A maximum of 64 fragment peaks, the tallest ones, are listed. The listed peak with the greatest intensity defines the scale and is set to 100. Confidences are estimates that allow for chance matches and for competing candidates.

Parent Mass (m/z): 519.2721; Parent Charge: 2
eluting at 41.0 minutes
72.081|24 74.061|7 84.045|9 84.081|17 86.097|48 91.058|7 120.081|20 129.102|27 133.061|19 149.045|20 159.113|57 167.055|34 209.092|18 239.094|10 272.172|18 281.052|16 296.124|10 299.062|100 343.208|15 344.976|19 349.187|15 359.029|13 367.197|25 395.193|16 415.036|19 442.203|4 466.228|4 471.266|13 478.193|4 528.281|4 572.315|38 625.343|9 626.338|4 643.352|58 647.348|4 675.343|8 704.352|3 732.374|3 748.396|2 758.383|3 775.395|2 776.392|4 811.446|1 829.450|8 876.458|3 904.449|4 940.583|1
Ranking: {"[-17.0265]-QPSVATQAPR": "almost certain, 99%"}
Modifications: cyclisation to pyroglutamate on the N-terminus
Monoisotopic mass: 1036.5302 Da
Error: -0.5 ppm
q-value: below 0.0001
Source protein: Nuclear receptor subfamily 0 group B member 1 (Nr0b1, Q61066)
Taxon: Mus musculus
Observed mass: 1036.530 Da
Order not shown by the fragments: Q1-P2, P9-R10
Assignments:
72.081  imm V
74.061  imm T
84.045  a1
209.092  b2
272.172  y2
296.124  b3
343.208  y3
367.197  a4
395.193  b4
466.228  b5
471.266  y4
572.315  y5
625.343  y6-H2O
643.352  y6
811.446  y8-H2O
829.450  y8

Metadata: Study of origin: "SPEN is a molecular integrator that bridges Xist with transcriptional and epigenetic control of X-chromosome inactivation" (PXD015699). Sample source (organism): Mus musculus. The sample: material: nuclear extract; extract: GFP-trap immunoprecipitate. Protein cleavage by trypsin. The instrument was Q Exactive HF-X, and the fragmentation method was HCD.